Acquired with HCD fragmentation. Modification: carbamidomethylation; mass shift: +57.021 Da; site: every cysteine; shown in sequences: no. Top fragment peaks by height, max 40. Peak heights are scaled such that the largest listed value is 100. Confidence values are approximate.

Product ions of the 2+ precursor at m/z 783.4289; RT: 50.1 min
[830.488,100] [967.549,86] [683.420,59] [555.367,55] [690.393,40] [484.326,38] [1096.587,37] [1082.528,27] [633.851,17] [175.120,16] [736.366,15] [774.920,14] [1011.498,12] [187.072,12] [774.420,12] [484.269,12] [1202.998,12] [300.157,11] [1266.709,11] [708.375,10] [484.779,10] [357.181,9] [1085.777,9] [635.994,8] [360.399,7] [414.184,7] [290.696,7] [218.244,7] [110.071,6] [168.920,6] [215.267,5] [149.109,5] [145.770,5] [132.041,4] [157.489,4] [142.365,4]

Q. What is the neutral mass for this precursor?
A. Subtract 1.00728 from the m/z and multiply the result by 2: 1564.843 Da.

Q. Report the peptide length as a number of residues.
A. Number of residues: 14.

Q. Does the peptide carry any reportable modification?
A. No modification to report.

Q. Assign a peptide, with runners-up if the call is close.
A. GELGLEHFQAPLVR, secure, 99%

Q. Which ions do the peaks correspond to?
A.
| m/z | ion |
|---|---|
| 175.120 | y1 +R |
| 484.326 | y4 +PLV |
| 555.367 | y5 +A |
| 683.420 | y6 +Q |
| 830.488 | y7 +F |
| 967.549 | y8 +H |
| 484.269 | y8++ |
| 1096.587 | y9 +E |
| 1266.709 | y11 +GL |
| 633.851 | y11++ |
| 690.393 | y12++ +L |
| 187.072 | b2 +GE |
| 300.157 | b3 +L |
| 357.181 | b4 +G |
| 736.366 | b7 +LEH |
| 1011.498 | b9 +FQ |
| 1082.528 | b10 +A |
| 708.375 | a7 |
| 774.420 | p-H2O++ |
| 774.920 | p-NH3++ |
| 110.071 | imm H |

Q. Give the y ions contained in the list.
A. y1, y4, y5, y6, y7, y8, y9, y11 and y12.

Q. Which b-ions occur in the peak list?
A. b2, b3, b4, b7, b9 and b10.